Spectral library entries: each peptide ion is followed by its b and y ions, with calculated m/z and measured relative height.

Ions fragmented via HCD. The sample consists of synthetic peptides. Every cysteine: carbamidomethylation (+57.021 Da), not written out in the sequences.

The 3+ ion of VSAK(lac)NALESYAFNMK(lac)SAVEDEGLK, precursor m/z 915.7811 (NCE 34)
147.113	31	y1
159.113	9	y3(2+)
258.145	27	b3
260.197	18	y2
317.218	27	y3
446.261	34	y4
561.288	31	y5
643.341	27	b6
690.330	30	y6
789.399	35	y7
860.436	35	y8
885.468	15	b8
947.468	100	y9
1147.584	52	y10
1278.625	16	y11
1392.667	17	y12

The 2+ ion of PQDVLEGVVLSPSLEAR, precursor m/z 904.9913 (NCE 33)
175.119	51	y1
226.119	44	b2
246.156	21	y2
341.146	96	b3
440.214	33	b4
672.367	15	y6
759.400	34	y7
872.484	21	y8
971.552	49	y9
1127.642	100	y11
1256.684	60	y12
1369.769	50	y13
1583.864	28	y15

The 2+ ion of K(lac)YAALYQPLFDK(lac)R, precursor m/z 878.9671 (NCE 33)
175.119	51	y1
364.187	27	b2
375.235	100	y2
435.224	82	b3
490.262	6	y3
506.261	27	b4
619.345	10	b5
634.340	7	b10(2+)
847.467	87	y6
975.526	20	y7
1138.589	54	y8
1251.673	18	y9
1322.710	17	y10
1393.747	24	y11

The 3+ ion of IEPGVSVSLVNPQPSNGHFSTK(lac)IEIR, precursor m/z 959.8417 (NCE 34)
175.119	52	y1
243.134	44	b2
288.203	53	y2
417.246	16	y3
630.341	21	y10(2+)
730.446	15	y5
831.493	14	y6
918.525	46	y7
1065.594	64	y8
1202.653	20	y9
1259.674	100	y10

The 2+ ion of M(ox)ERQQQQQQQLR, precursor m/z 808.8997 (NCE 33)
175.119	100	y1
277.085	29	b2
544.320	66	y4
672.379	60	y5
721.844	12	b11(2+)
800.437	64	y6
928.496	79	y7
1056.554	62	y8